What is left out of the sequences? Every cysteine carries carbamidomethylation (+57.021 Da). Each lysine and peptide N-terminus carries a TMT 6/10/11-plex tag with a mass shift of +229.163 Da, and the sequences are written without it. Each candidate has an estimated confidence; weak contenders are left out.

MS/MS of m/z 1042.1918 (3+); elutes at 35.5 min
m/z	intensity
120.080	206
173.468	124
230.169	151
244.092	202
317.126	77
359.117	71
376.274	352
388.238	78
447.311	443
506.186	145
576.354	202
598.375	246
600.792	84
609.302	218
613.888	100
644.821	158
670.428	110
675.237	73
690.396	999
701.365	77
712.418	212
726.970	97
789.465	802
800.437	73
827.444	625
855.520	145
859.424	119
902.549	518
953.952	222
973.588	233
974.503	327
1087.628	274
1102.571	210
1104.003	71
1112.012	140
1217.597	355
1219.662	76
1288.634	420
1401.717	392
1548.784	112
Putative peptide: TGPLNDFQDALFDNEMNALVNEAK
Confidence: 99%
Close rivals: -
Monoisotopic mass: 3123.5589 Da | Mass error: -1.7 ppm | Bond coverage: 18 of 23 | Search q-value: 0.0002 | Source protein: leucine--tRNA ligase (CTHT_0015400, G0S1Z5) | Position in protein: 822-845 | Taxon: Chaetomium thermophilum | Precursor neutral mass: 3123.554 Da | Order not fixed by the main ion series: T1-G2, P3-L4, D13-M16
Ion assignments: {"376.274": "y1", "447.311": "y2", "576.354": "y3", "690.396": "y4", "789.465": "y5", "902.549": "y6", "973.588": "y7", "1087.628": "y8", "388.238": "b2", "598.375": "b4", "712.418": "b5", "827.444": "b6", "974.503": "b7", "1102.571": "b8", "1217.597": "b9", "1288.634": "b10", "1401.717": "b11", "1548.784": "b12", "244.092": "int. QD", "317.126": "int. MNA", "359.117": "int. DNE", "506.186": "int. DFQD", "120.080": "immonium F", "230.169": "intact tag"}

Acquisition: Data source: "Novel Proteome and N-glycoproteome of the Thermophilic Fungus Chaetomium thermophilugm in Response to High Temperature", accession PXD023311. Origin (species): Thermochaetoides thermophila. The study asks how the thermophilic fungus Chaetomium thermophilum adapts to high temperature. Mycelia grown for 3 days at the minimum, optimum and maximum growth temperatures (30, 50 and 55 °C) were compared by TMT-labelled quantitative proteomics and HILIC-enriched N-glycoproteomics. Conditions of this sample: strain: CGMCC 3.17990; material: mycelium; medium: CCM medium; time: 3 days growth; temperature: 30, 50 and 55 °C mixed in one TMT set; fraction: 14. Enzyme used for proteolysis: trypsin. Spectra from Q Exactive Plus, fragmentation method HCD.